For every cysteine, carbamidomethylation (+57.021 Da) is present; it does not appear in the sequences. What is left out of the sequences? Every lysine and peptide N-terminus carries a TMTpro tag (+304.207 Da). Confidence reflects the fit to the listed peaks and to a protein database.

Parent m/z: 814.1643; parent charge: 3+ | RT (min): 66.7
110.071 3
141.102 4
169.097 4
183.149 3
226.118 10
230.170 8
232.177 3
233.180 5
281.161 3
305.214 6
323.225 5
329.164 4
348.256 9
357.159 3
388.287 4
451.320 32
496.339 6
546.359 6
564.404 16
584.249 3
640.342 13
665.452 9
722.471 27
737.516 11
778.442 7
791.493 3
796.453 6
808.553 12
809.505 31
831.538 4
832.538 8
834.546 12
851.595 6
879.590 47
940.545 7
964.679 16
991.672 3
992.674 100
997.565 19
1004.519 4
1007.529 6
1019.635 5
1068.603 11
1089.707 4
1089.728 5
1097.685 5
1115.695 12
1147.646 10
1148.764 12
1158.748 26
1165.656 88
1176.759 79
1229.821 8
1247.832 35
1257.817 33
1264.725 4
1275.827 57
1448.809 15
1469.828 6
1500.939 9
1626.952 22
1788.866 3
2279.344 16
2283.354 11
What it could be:
1. KAALPSVPAGMSGTLK (prob. 99%)
Mods: only the fixed ones; Chemical formula: C91[13C]21H193N21[15N]6O29S; Calculated monoisotopic mass: 2439.4705 Da; Error: +0.2 ppm; Explained intensity: 78%; Bond coverage: 15 of 15
Marked peaks: 992.674 b4, 1165.656 y9, 1176.759 b6, 1275.827 b7, 879.590 b3, 1247.832 a7, 1257.817 b7-H2O, 451.320 y1, 809.505 y5, 722.471 y4, 1158.748 b6-H2O, 997.565 y7, 564.404 y2, 964.679 a4, 1448.809 y12, 1148.764 a6, 808.553 b2, 737.516 b1, 1068.603 y8, 1147.646 y9-H2O, 226.118 internal-PAG, 665.452 y3, 1500.939 b10, 940.545 y6, 305.214 tag ion, 851.595 a3, 1089.728 b5, 169.097 internal-PA, 141.102 internal-PA-CO, 1264.725 y10, 357.159 internal-PAGM, 791.493 y5-H2O

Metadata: Species: Rattus norvegicus. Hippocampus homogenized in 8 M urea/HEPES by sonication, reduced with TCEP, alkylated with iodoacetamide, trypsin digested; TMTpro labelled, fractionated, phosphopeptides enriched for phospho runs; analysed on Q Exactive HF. Sample details: material: hippocampus; time: aged (70 weeks old at start); tmt mix: ethanol gavage and water gavage rats; fraction: 22. Enzymatic digestion was performed using trypsin. The peptides were measured on Q Exactive HF.